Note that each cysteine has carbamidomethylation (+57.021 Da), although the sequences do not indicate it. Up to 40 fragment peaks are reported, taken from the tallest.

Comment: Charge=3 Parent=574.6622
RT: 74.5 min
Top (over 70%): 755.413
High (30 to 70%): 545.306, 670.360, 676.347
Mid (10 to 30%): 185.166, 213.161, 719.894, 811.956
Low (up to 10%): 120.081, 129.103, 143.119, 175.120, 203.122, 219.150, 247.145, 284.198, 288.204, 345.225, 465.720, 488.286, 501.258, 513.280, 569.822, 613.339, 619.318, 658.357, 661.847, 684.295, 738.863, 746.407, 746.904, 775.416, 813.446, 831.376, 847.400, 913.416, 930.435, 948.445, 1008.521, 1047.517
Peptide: VLAVNSIGRGPPSEAVR
Chance of being right: 0.99
Modifications: none | Chemical formula: C74H128N24O23
Interpreted peaks: 755.41 = y(7) | 670.36 = y(13)(2+) | 185.17 = a(2) | 719.89 = y(14)(2+) | 213.16 = b(2) | 811.96 = y(16)(2+) | 284.20 = b(3) | 613.34 = y(12)(2+) | 175.12 = y(1) | 746.90 = y(15)-NH3(2+) | 569.82 = y(11)(2+) | 513.28 = y(10)(2+) | 661.85 = y(13)-NH3(2+) | 658.36 = y(6) | 746.41 = y(15)-H2O(2+) | 1008.52 = y(10)-NH3 | 345.23 = y(3)

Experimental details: This one is from Homo sapiens. The study compares the secreted proteins (secretome) of parental MDA-MB-231 breast cancer cells and a bone-tropic subclone (1833). Both were grown under normoxia or hypoxia for 24 h. Conditioned media were analysed by label-free proteomics (two repeats) and by SILAC with standard and reverse labelling (two repeats). Recorded for this sample: strain: MDA-MB-231 bone tropic 1833 subclone; material: conditioned medium (secretome); treatment: hypoxia (1% oxygen); time: 24 h; medium: serum-free DMEM; method: label-free. The enzyme used for digestion was trypsin. These are HCD spectra.